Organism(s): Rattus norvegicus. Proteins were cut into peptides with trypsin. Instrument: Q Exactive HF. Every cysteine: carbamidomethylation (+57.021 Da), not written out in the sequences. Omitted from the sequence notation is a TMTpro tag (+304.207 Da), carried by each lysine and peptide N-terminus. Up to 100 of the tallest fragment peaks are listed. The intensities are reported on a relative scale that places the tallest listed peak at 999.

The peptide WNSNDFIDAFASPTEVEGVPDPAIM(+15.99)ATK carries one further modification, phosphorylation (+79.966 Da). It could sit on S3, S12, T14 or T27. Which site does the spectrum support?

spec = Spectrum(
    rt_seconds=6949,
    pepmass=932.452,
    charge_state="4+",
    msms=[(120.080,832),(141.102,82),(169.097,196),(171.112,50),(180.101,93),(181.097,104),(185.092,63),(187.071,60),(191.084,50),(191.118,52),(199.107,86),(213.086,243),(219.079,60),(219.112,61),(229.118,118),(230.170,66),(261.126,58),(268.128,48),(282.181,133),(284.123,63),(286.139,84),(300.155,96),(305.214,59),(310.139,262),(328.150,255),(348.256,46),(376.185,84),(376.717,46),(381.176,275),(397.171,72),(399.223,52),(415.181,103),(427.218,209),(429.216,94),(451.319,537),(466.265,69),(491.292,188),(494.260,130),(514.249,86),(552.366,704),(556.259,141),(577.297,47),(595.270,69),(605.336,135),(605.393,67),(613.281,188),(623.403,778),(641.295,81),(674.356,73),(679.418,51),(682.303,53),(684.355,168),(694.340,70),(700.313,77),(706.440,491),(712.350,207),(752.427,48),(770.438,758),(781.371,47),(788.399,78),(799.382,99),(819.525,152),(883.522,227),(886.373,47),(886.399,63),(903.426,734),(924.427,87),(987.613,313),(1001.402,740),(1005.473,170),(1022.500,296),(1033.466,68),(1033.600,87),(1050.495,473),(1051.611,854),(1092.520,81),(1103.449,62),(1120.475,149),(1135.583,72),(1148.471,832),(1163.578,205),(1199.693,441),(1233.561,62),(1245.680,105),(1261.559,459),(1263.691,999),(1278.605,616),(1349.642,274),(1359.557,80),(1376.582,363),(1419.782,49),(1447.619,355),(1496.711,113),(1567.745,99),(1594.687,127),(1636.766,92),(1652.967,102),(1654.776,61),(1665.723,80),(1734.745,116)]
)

Agreement with b5+ at 1001.402, b6+ at 1148.471 and b7+ at 1261.559 is found for S3 but not for S12. There is a fit between b5+ at 1001.402, b6+ at 1148.471 and b7+ at 1261.559 and S3, and none between b5+ at 1001.402, b6+ at 1148.471 and b7+ at 1261.559 and T14. S3, not T27, is consistent with y7+ at 1051.611, b6+ at 1148.471 and y9+ at 1263.691. The site of modification is S3; the peptide is WNS(+79.97)NDFIDAFASPTEVEGVPDPAIM(+15.99)ATK.

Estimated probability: 99%
Peak annotations:
Imm-F 120.080
internal PA-CO 141.102
internal PA 169.097
internal PT-CO 171.112
internal PT-H2O 181.097
internal SP 185.092
internal DA 187.071
internal M(+15.99)A-CO 191.084
internal AF-CO 191.118
internal PT 199.107
internal PD 213.086
internal M(+15.99)A 219.079
internal AF 219.112
internal ID 229.118
internal IM(+15.99) 261.126
internal SPT-H2O 268.128
internal PAI 282.181
internal DPA 284.123
internal SPT 286.139
internal IDA 300.155
intact tag 305.214
internal PDP 310.139
internal PTE 328.150
internal DFI 376.185
y4-H2O++ 376.717
internal PDPA 381.176
internal SPTE 415.181
internal PTEV 427.218
internal PAIM(+15.99) 429.216
y1+ 451.319
b1+ 491.292
internal PDPAI 494.260
y2+ 552.366
internal PTEVE 556.259
b2+ 605.336
y3-H2O+ 605.393
internal PTEVEG 613.281
y3+ 623.403
internal PDPAIM(+15.99) 641.295
b3-H3PO4+ 674.356
y4-CH4SO+ 706.440
y4-H2O+ 752.427
y4+ 770.438
y26++++ 781.371
b4-H3PO4+ 788.399
y5-CH4SO+ 819.525
y5+ 883.522
b4+ 886.373
b5-H3PO4+ 903.426
y7-CH4SO+ 987.613
b5+ 1001.402
y7-H2O+ 1033.600
b6-H3PO4+ 1050.495
y7+ 1051.611
a6+ 1120.475
b6+ 1148.471
b7-H3PO4+ 1163.578
y9-CH4SO+ 1199.693
a7+ 1233.561
y9-H2O+ 1245.680
b7+ 1261.559
y9+ 1263.691
b8-H3PO4+ 1278.605
b9-H3PO4+ 1349.642
b8-NH3+ 1359.557
b8+ 1376.582
y11+ 1419.782
b9+ 1447.619
b10-H3PO4+ 1496.711
b11-H3PO4+ 1567.745
b10+ 1594.687
b12-H3PO4+ 1654.776
b11+ 1665.723
b12-H2O+ 1734.745